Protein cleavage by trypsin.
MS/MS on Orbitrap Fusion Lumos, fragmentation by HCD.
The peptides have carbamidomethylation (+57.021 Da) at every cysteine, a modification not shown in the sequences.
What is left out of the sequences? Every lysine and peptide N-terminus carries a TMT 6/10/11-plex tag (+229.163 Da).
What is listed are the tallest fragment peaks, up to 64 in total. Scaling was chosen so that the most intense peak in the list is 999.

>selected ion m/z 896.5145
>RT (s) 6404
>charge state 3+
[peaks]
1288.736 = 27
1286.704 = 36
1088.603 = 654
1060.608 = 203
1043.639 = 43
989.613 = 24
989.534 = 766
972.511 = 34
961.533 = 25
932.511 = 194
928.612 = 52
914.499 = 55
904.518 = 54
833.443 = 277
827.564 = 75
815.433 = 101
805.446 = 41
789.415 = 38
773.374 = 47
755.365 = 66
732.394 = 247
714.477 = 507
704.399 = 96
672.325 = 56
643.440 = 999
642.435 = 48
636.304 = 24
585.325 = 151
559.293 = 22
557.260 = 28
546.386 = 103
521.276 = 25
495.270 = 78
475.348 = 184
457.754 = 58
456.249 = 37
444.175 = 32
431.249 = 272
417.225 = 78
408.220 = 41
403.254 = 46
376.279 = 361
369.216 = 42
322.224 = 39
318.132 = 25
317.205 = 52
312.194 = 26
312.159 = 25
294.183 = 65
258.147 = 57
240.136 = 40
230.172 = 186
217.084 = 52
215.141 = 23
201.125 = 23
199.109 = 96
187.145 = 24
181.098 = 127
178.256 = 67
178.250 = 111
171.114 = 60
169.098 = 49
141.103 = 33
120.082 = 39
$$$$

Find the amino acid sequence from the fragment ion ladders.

The precursor m/z of 896.5145 at charge 3+ translates to a neutral mass of 2686.522 Da.

Take water plus a proton (19.018) as the start and read the y series from the C-terminus:
y1 376.279: +357.261 = K(+229.16)
y2 475.348: +99.069 = V
y3 546.386: +71.038 = A
y4 643.440: +97.054 = P
y5 714.477: +71.037 = A
y6 827.564: +113.087 = L/I
y7 928.612: +101.048 = T
y8 1043.639: +115.027 = D
y ion 1288.736: +245.097 = possibly M + N
From the last y ion to the whole peptide (MH+): 1398.79 = a stretch of undetermined residues

With a proton (1.007) as the starting point, the b ladder from the N-terminus reads:
b1 317.205: +316.198 = S with the terminal +229.16
b2 431.249: +114.044 = N
b4 585.325: +154.076 = possibly G + P
b5 732.394: +147.069 = F
b6 833.443: +101.049 = T
b7 932.511: +99.068 = V
b8 989.534: +57.023 = G
b9 1088.603: +99.069 = V
b11 1286.704: +198.101 = possibly P + T

Across the two ladders, b 1286.704 to the complement of y 1288.736: 113.10 = L/I

Sequence with mass gaps: SN<gap 154.076>FTVGV<gap 198.101>L<gap 245.097>DTLAPAVK. Each L may be isoleucine.

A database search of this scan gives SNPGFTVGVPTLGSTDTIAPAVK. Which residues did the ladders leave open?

154.076 = PG (calculated 154.074)
198.101 = PT (calculated 198.100)
245.097 = GST (calculated 245.101)
Its calculated mass is 2686.495 Da, and the precursor gives 2686.522.

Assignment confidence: 99%
Matched peaks: 643.440: y4; 989.534: b8; 1088.603: b9; 714.477: y5; 376.279: y1; 833.443: b6; 431.249: b2; 732.394: b5; 1060.608: a9; 932.511: b7; 230.172: cleaved tag; 475.348: y2; 585.325: b4; 181.098: internal PT-H2O; 546.386: y3; 815.433: b6-H2O; 704.399: a5; 199.109: internal PT; 827.564: y6; 294.183: internal PTL-H2O; 171.114: internal LG; 258.147: internal TVG; 914.499: b7-H2O; 904.518: a7; 217.084: internal TD; 317.205: b1; 928.612: y7; 169.098: internal AP; 403.254: a2; 1043.639: y8; 369.216: internal PTLG; 805.446: a6; 240.136: internal APA; 322.224: y4^2; 120.082: F immonium; 456.249: internal PTLGS; 1286.704: b11; 972.511: b8-NH3; 141.103: internal AP-CO; 1288.736: y11; 312.194: internal PTL; 318.132: internal TDT; 961.533: a8; 187.145: internal TL-CO; 215.141: internal TL; 201.125: internal TV; 559.293: internal PGFTVG